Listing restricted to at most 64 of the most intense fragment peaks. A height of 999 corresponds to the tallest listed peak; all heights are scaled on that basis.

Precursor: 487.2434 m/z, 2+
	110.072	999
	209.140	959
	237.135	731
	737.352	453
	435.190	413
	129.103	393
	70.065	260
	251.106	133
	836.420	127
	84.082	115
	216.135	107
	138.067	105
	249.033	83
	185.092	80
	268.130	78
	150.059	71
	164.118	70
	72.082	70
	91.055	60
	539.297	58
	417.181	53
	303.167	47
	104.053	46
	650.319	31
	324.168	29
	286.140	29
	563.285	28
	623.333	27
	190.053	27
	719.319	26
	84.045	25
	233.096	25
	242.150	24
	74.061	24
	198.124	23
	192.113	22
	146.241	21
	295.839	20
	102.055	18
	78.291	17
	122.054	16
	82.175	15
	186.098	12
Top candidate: HVSSKPSTM
Estimated confidence: 99%
Competing matches: nothing close
Elemental formula: C40H68N12O14S | Calculated mass: 972.4699 Da | Matched intensity: 84% | Backbone bonds with an ion: 7 of 8 | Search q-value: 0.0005 | Neutral mass: 972.472 Da | Order taken from the database: P6-S7
Fragment matches:
150.059: y1
251.106: y2
435.190: y4
563.285: y5
650.319: y6
737.352: y7
836.420: y8
237.135: b2
324.168: b3
539.297: b5
233.096: y2-18
417.181: y4-18
209.140: a2
185.092: internal-PS
198.124: internal-SK-18
216.135: internal-SK
268.130: internal-PST-18
286.140: internal-PST
303.167: internal-SSK
70.065: P immonium
72.082: V immonium
74.061: T immonium
84.082: K-17 immonium
104.053: M immonium
110.072: H immonium
186.098: internal-PS+i

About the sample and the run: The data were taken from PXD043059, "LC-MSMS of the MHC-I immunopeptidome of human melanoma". Sample origin: Homo sapiens. The sample: extract: MHC class I immunoprecipitated peptides. The spectra come from peptides that were not subjected to protease digestion. Data were collected on orbitrap.